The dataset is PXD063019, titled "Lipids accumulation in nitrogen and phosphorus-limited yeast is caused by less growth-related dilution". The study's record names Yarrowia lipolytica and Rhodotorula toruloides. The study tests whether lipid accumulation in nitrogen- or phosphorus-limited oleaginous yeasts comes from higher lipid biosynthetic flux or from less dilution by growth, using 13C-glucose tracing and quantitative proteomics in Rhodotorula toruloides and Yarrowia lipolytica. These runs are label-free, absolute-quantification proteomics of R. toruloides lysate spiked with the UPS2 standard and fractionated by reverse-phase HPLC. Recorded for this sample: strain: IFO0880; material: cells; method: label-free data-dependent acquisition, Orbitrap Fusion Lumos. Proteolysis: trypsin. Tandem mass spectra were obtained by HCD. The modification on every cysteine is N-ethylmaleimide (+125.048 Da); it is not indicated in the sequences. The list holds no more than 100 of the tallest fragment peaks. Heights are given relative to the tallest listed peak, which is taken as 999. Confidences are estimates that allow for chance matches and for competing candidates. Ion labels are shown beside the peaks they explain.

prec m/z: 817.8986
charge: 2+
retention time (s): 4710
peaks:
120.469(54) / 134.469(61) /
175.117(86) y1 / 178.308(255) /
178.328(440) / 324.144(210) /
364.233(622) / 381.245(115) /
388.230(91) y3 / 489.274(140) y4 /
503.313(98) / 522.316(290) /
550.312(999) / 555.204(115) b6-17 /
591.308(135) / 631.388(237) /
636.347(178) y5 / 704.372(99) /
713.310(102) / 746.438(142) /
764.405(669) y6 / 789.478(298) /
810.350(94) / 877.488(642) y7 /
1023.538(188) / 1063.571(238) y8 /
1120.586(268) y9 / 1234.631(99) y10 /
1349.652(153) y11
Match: DAVDNGWIQFTNVR (0.85) or DGIDNGWIQFTNVR (0.05)
Molecular formula: C72H107N21O23; Monoisotopic mass: 1633.7849 Da; Precursor neutral mass: 1633.783 Da; Order not shown by the fragments: D1-V3, N12-V13